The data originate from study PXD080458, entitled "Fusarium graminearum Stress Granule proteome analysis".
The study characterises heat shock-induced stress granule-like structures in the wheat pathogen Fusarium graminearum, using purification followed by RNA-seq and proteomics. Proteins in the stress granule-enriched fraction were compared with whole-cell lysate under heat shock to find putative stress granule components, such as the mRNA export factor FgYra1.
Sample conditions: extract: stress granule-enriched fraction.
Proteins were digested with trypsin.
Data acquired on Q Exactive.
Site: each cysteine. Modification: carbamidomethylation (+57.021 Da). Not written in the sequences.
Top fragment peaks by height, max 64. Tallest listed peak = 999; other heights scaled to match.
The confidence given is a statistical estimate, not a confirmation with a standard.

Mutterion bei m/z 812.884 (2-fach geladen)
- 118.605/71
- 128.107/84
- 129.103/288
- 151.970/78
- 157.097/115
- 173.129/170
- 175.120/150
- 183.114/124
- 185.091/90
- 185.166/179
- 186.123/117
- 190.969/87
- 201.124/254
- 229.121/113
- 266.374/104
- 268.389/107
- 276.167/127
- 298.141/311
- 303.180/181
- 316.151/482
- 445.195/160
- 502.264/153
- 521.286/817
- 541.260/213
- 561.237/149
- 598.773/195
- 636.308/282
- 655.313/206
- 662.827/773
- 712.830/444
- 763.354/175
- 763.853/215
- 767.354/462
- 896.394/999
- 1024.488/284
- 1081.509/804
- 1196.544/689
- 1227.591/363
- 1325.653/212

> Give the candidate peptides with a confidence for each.
VTDLDGKEMDFAAGR
ID confidence: 99%

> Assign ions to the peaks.
173.129 a2; 175.120 y1; 183.114 b2-H2O; 186.123 int GK; 201.124 b2; 229.121 int DL; 298.141 b3-H2O; 303.180 y3; 316.151 b3; 445.195 int TDLD; 521.286 y5; 541.260 y10++; 598.773 y11++; 636.308 y6; 655.313 y12++; 712.830 y13++; 763.354 y14++; 763.853 y14++ iso1; 767.354 y7; 896.394 y8; 1024.488 y9; 1081.509 y10; 1196.544 y11